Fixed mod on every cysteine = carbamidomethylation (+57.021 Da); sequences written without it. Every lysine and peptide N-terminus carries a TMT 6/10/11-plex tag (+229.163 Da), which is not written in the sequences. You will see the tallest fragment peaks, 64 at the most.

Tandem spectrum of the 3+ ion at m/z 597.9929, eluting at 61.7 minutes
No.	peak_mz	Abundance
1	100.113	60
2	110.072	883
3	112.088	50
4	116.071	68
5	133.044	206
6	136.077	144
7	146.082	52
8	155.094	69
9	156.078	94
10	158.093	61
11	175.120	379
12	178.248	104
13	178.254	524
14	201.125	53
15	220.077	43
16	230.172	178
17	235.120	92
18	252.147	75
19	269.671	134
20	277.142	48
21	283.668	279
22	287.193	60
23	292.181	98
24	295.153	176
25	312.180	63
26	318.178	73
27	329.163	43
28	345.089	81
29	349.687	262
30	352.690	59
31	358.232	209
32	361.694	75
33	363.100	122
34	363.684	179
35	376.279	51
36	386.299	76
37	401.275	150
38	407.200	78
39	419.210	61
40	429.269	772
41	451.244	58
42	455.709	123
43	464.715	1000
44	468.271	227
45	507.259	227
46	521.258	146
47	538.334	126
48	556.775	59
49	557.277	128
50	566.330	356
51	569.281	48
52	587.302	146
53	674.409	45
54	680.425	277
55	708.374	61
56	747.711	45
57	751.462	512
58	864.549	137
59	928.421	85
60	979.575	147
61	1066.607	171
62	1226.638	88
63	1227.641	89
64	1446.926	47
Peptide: GAAHCSDIAIVGVHR
Probability correct: 99%
Mods: only the fixed ones; Precursor mass error: +8.7 ppm; Matched intensity: 71%; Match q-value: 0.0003; Cleavage: one end was not made by the enzyme; Order taken from the database: I10-V11, G12-V13
Labelled peaks:
mz,ion
110.072,immonium H
112.088,immonium R-17
133.044,immonium C(cam)
158.093,y1-17
175.120,y1
230.172,whole tag
283.668,b4^2+
287.193,b1
295.153,y2-17
312.180,y2
345.089,CSD-18 internal
358.232,b2
363.100,CSD internal
363.684,b5^2+
401.275,a3
407.200,b6^2+
429.269,b3
451.244,y4-17
455.709,b7-18^2+
464.715,b7^2+
468.271,y4
521.258,b8^2+
538.334,a4
556.775,b9^2+
566.330,b4
680.425,y6
751.462,y7
864.549,y8
928.421,b7
979.575,y9
1066.607,y10
1226.638,y11
1227.641,y11 isotope

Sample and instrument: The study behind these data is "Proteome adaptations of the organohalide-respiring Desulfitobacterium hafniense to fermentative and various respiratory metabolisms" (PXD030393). In terms of species, the sample is from Desulfitobacterium hafniense DCB-2. The sample: strain: DCB-2; material: cells; extract: OFF-Gel peptide fraction; fraction: 10. Enzyme: trypsin. Fragmentation was carried out by HCD, with Orbitrap Fusion Lumos as the instrument.